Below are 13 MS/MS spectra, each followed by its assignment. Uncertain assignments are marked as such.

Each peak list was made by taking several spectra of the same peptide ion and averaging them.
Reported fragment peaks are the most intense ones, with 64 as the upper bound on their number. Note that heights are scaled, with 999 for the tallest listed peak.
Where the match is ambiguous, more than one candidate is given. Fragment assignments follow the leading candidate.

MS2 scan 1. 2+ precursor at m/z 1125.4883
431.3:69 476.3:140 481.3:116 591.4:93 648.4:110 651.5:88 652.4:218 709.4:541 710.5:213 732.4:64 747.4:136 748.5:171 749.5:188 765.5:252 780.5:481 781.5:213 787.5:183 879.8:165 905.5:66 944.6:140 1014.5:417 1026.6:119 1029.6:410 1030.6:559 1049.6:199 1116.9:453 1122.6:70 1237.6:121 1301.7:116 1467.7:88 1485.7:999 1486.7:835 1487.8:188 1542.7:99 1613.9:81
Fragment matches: [(481.3, "y5"), (652.4, "y8 +GGG"), (709.4, "y9 +G"), (780.5, "y10 +A"), (1014.5, "y12 +AY"), (1301.7, "y15 +GDD"), (651.5, "y15^2"), (1485.7, "y17 +PS"), (1613.9, "y18 +K"), (879.8, "y20^2 +GS"), (765.5, "b9"), (1467.7, "y17-H2O"), (476.3, "b6-NH3"), (747.4, "b9-H2O"), (748.5, "b9-NH3"), (1116.9, "parent-H2O^2"), (710.5, "y9 M+1"), (781.5, "y10 M+1"), (1486.7, "y17 M+1")]
Proposed peptides: {"GTGGGYGSKPSGDDAYAGGGGGGYGK": "90%"}
PTMs: none

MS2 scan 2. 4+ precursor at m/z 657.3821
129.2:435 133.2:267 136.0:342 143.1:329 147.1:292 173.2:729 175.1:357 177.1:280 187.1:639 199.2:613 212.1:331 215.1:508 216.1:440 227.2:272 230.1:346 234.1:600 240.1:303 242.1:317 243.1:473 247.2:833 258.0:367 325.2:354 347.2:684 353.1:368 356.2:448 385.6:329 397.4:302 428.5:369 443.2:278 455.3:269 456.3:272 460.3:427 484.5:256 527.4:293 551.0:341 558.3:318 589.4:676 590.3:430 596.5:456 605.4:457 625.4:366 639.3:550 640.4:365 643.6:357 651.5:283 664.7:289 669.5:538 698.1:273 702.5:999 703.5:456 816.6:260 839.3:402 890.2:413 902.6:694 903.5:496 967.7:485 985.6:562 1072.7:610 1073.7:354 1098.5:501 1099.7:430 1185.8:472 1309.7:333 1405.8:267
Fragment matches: [(147.1, "y1 +K"), (234.1, "y2 +S"), (347.2, "y3 +L"), (460.3, "y4 +I"), (589.4, "y5 +E"), (702.5, "y6 +I"), (902.6, "y8 +SL"), (1072.7, "y10 +GI"), (1185.8, "y11 +I"), (455.3, "b4"), (669.5, "b6 +TI"), (985.6, "b9 +TSQ"), (1098.5, "b10 +I"), (664.7, "b12^2 +Q[+0.9840]T"), (129.2, "y1-H2O"), (187.1, "b2-H2O"), (651.5, "b6-H2O"), (484.5, "b9-H2O^2"), (177.1, "a2"), (703.5, "y6 M+1"), (903.5, "y8 M+1"), (1073.7, "y10 M+1"), (1099.7, "b10 M+1")]
Proposed peptides: {"GFIHTITSQIQ[+0.9840]TIIGISLIEILSK": "95%", "GFIHTITSQ[+0.9840]IQTIIGISLIEILSK": "5%"}
PTMs: deamidation on Q11

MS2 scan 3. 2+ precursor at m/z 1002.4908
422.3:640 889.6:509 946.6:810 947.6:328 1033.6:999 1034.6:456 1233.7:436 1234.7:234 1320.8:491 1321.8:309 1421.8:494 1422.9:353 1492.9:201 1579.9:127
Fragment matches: [(422.3, "y4"), (889.6, "y9"), (946.6, "y10 +G"), (1033.6, "y11 +S"), (1233.7, "y13 +SL"), (1320.8, "y14 +S"), (1421.8, "y15 +T"), (1492.9, "y16 +A"), (1579.9, "y17 +S"), (947.6, "y10 M+1"), (1034.6, "y11 M+1"), (1234.7, "y13 M+1"), (1321.8, "y14 M+1"), (1422.9, "y15 M+1")]
Proposed peptides: {"FYNSATSSLSGPSVALGMSK": "90%"}
PTMs: none

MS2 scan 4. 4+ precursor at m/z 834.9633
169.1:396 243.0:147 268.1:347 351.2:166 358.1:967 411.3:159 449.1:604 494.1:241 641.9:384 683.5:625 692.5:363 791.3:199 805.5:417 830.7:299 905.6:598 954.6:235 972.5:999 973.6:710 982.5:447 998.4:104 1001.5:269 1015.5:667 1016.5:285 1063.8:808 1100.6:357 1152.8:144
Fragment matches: [(449.1, "y5"), (972.5, "y10"), (1100.6, "y11 +K"), (1063.8, "y21^2"), (1015.5, "b8"), (641.9, "b11^2 +PVA"), (692.5, "b12^2 +T"), (805.5, "b14^2 +LL"), (905.6, "b16^2 +EA"), (982.5, "b27^3"), (954.6, "y10-H2O"), (1152.8, "y23-H2O^2"), (998.4, "b8-NH3"), (791.3, "y16-H2O^2 or y16-NH3^2"), (830.7, "parent-H2O^4"), (973.6, "y10 M+1"), (1016.5, "b8 M+1")]
Proposed peptides: {"KPWAHEHEPVATLLEAVQSLKPTVLIGTSGK": "90%"}
PTMs: none

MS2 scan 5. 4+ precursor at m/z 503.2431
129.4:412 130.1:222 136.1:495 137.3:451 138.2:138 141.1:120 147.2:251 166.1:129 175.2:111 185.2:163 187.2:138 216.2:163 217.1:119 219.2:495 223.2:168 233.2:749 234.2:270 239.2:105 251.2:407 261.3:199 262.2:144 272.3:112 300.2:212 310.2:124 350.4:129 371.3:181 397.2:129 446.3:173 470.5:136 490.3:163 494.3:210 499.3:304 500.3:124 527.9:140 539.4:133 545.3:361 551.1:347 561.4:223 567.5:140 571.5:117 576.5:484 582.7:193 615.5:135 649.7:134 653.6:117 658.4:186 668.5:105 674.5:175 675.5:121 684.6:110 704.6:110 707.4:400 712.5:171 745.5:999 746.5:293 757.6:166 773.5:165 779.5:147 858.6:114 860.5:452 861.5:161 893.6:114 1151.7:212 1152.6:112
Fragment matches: [(147.2, "y1 +K"), (310.2, "y2 +Y"), (397.2, "y3 +S"), (658.4, "y5 +FN"), (773.5, "y6 +D"), (860.5, "y7 +S"), (527.9, "y9^2 +GH"), (1151.7, "y10 +P"), (576.5, "y10^2"), (649.7, "y11^2 +F"), (757.6, "y13^2 +TN"), (551.1, "y14^3 +H"), (712.5, "b6"), (494.3, "y4-NH3"), (219.2, "a2"), (136.1, "imm Y"), (861.5, "y7 M+1"), (1152.6, "y10 M+1")]
Proposed peptides: {"FVLHTNFPGHSDFNSYK": "99%"}
PTMs: none

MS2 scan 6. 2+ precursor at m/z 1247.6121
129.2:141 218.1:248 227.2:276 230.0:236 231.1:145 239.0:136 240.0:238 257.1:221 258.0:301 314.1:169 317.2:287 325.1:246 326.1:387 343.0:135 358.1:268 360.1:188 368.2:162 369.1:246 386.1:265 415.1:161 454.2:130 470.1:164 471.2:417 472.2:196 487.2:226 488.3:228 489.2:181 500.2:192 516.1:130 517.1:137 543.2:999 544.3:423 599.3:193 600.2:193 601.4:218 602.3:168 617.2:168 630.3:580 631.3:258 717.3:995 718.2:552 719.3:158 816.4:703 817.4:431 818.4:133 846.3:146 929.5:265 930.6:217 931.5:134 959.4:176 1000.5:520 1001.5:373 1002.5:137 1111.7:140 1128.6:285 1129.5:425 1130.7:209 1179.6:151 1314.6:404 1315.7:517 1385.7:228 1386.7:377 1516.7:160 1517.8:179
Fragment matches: [(218.1, "y2 +AK"), (317.2, "y3 +V"), (543.2, "y5 +PE"), (630.3, "y6 +S"), (717.3, "y7 +S"), (816.4, "y8 +V"), (929.5, "y9 +I"), (1000.5, "y10 +A"), (1129.5, "y11 +Q[+0.9840]"), (1315.7, "y12 +W"), (1386.7, "y13 +A"), (1517.8, "y14 +M"), (471.2, "b4"), (1179.6, "b10"), (325.1, "b3-H2O"), (326.1, "b3-NH3"), (454.2, "b4-NH3"), (959.4, "b8-H2O"), (544.3, "y5 M+1"), (631.3, "y6 M+1"), (718.2, "y7 M+1"), (817.4, "y8 M+1"), (1001.5, "y10 M+1"), (1130.7, "y11 M+1")]
Proposed peptides: {"ITQQEFTEMAWQ[+0.9840]AIVSSPEVAK": "99%"}
PTMs: deamidation on Q12

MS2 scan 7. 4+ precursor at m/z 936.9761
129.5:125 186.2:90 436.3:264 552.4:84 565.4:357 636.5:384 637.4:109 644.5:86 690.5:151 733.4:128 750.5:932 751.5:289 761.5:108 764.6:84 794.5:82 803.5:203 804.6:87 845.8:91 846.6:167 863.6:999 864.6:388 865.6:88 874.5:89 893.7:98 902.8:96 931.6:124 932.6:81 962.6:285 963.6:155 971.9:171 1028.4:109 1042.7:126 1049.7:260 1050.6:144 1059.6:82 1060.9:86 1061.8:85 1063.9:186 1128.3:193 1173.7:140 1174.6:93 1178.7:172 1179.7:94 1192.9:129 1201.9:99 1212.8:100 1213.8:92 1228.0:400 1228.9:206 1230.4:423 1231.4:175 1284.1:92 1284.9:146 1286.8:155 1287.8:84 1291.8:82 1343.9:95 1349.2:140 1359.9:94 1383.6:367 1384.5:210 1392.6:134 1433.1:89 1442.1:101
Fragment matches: [(436.3, "y4"), (565.4, "y5 +E"), (636.5, "y6 +A"), (750.5, "y7 +N"), (863.6, "y8 +I"), (962.6, "y9 +V"), (1049.7, "y10 +S"), (1178.7, "y11 +E"), (1291.8, "y12 +L"), (893.7, "y17^2"), (1028.4, "y20^2 +IVG"), (1063.9, "y21^2 +A"), (1201.9, "y23^2 +FE"), (1230.4, "y24^2 +G"), (186.2, "b2 +GK"), (690.5, "b6"), (803.5, "b7 +L"), (931.6, "b8 +Q"), (1059.6, "b9 +Q"), (1173.7, "b10 +N"), (902.8, "b16^2"), (1228.0, "b23^2"), (1392.6, "b26^2 +LES"), (1442.1, "b27^2 +V"), (733.4, "y7-NH3"), (1042.7, "b9-NH3"), (1383.6, "b26-H2O^2"), (971.9, "y19^2 or b18-H2O^2"), (1128.3, "y22^2 or b21^2"), (1286.8, "b11 or y25^2"), (1343.9, "b12 or y26^2"), (637.4, "y6 M+1"), (751.5, "y7 M+1"), (804.6, "b7 M+1"), (864.6, "y8 M+1"), (932.6, "b8 M+1"), (963.6, "y9 M+1"), (1050.6, "y10 M+1"), (1174.6, "b10 M+1"), (1179.7, "y11 M+1")]
Proposed peptides: {"GKFDELLQQNIGFEAIVGAHSQALESVINAESSSR": "99%"}
PTMs: none

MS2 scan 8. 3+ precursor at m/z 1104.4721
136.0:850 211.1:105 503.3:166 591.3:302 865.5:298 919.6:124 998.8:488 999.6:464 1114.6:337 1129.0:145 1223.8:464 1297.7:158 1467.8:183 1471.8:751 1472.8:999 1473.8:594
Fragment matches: [(503.3, "y4"), (1114.6, "y9"), (1471.8, "y12 +PLF"), (998.8, "y18^2"), (1129.0, "y20^2 +FL"), (136.0, "imm Y")]
Proposed peptides: {"GGYSC[+57.0215]NNDMGFLGSAGHDPLFYSHHSNVDR": "60%"}

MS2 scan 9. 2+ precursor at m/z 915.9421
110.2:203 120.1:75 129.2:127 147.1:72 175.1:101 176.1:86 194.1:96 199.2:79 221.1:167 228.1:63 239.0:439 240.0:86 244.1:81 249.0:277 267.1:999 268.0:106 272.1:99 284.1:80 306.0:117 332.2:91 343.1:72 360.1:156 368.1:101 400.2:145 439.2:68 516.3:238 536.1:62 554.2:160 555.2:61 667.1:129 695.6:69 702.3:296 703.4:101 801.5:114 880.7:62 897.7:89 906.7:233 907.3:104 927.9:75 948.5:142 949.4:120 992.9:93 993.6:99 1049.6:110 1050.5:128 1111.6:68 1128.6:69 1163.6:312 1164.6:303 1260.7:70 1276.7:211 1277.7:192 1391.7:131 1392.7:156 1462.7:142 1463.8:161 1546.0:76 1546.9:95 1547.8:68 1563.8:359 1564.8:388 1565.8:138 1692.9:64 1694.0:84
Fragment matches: [(175.1, "y1 +R"), (360.1, "y3 +AN"), (516.3, "y5 +GV"), (702.3, "y6 +W"), (801.5, "y7 +V"), (948.5, "y8 +F"), (1049.6, "y9 +T"), (1164.6, "y10 +N[+0.9840]"), (1277.7, "y11 +I"), (1392.7, "y12 +D"), (1463.8, "y13 +A"), (1564.8, "y14 +T"), (1694.0, "y15 +E"), (267.1, "b2 +HE"), (368.1, "b3 +T"), (439.2, "b4 +A"), (554.2, "b5 +D"), (272.1, "y2-NH3"), (343.1, "y3-NH3"), (1260.7, "y11-NH3"), (249.0, "b2-H2O"), (536.1, "b5-H2O"), (1111.6, "b10-H2O"), (239.0, "a2"), (120.1, "imm F"), (555.2, "b5 M+1"), (703.4, "y6 M+1"), (1565.8, "y14 M+1")]
Proposed peptides: {"HETADIN[+0.9840]TFVWGVANR": "99%"}
PTMs: deamidation on N7

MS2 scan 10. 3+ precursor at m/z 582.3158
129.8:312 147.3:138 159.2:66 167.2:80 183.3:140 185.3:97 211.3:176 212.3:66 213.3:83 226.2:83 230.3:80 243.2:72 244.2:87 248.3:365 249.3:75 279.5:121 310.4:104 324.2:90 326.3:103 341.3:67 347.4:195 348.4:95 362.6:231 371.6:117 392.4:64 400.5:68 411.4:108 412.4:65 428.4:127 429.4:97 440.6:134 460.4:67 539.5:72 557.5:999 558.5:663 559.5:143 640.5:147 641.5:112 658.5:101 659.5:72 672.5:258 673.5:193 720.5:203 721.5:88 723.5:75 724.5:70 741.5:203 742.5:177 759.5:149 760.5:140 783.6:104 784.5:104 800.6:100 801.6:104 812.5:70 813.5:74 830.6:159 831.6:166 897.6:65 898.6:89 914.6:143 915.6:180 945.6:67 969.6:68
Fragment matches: [(147.3, "y1 +K"), (248.3, "y2 +T"), (347.4, "y3 +V"), (460.4, "y4 +L"), (557.5, "y5 +P"), (672.5, "y6 +D"), (800.6, "y7 +Q"), (915.6, "y8 +N[+0.9840]"), (428.4, "b4"), (658.5, "b6 +ET"), (759.5, "b7 +T"), (830.6, "b8 +A"), (945.6, "b9 +N[+0.9840]"), (230.3, "y2-H2O"), (783.6, "y7-NH3"), (897.6, "y8-H2O"), (898.6, "y8-NH3"), (969.6, "y9-NH3"), (411.4, "b4-NH3"), (640.5, "b6-H2O"), (741.5, "b7-H2O"), (812.5, "b8-H2O"), (813.5, "b8-NH3"), (400.5, "a4"), (279.5, "b5^2 or y5^2")]
Proposed peptides: {"KLSVETTAN[+0.9840]QDPLVTK": "65%", "KLSVETTANQ[+0.9840]DPLVTK": "35%"}

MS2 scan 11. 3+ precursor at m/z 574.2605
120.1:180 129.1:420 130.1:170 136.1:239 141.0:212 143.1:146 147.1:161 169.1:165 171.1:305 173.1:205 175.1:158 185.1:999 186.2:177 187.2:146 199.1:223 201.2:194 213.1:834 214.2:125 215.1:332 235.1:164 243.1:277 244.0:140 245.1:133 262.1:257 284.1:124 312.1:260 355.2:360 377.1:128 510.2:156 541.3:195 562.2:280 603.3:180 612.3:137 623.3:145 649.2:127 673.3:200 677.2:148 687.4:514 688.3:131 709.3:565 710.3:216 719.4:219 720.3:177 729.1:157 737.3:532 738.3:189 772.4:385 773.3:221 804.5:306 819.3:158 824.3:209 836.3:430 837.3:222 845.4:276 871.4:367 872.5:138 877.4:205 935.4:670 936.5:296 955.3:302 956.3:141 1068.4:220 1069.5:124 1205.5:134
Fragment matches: [(147.1, "y1 +K"), (262.1, "y2 +D"), (377.1, "y3 +D"), (562.2, "y5 +GQ"), (677.2, "y6 +D"), (824.3, "y7 +F"), (955.3, "y8 +M"), (1068.4, "y9 +L"), (1205.5, "y10 +H"), (603.3, "y10^2"), (687.4, "y12^2 +PA"), (804.5, "y14^2 +SM[+15.9949]"), (201.2, "b2 +IS"), (673.3, "b12^2"), (129.1, "y1-H2O"), (173.1, "a2"), (120.1, "imm F"), (956.3, "y8 M+1"), (1069.5, "y9 M+1")]
Proposed peptides: {"ISM[+15.9949]PAHLMFDGQDDK": "99%"}
PTMs: oxidation on M3

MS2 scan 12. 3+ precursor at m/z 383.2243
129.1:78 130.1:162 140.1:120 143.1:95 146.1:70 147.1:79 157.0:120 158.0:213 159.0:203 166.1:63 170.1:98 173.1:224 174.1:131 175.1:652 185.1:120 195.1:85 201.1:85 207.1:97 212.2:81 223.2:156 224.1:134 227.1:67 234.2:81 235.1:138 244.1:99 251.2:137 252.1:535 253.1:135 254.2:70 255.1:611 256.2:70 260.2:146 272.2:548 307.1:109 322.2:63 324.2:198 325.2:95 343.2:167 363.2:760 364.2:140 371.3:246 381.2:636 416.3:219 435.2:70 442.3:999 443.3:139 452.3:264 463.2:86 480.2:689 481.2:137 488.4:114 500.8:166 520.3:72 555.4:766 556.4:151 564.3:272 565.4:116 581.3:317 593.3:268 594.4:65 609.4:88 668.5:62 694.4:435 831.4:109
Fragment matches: [(175.1, "y1 +R"), (272.2, "y2 +P"), (371.3, "y3 +V"), (442.3, "y4 +A"), (555.4, "y5 +L"), (668.5, "y6 +I"), (252.1, "b2 +HN"), (381.2, "b3 +E"), (480.2, "b4 +V"), (593.3, "b5 +I"), (255.1, "y2-NH3"), (234.2, "b2-H2O"), (363.2, "b3-H2O"), (463.2, "b4-NH3"), (452.3, "a4"), (443.3, "y4 M+1"), (481.2, "b4 M+1"), (556.4, "y5 M+1"), (594.4, "b5 M+1")]
Proposed peptides: {"HNEVILAVPR": "99%"}
PTMs: none

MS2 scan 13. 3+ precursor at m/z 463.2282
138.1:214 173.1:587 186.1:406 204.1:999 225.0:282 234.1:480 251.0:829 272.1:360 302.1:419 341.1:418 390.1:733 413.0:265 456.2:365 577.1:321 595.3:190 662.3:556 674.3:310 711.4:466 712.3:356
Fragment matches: [(204.1, "y2 +GK"), (138.1, "y3^2 +A"), (390.1, "y4 +D"), (711.4, "b7"), (186.1, "y2-H2O"), (595.3, "b6-NH3 or y12^2")]
Proposed peptides: {"KADEPAVTADDAGK": "90%"}
PTMs: none

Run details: The biological source of the sample is Zea mays. The experiment used HCD for fragmentation. Fragment masses are of low resolution, good to about 0.5 m/z.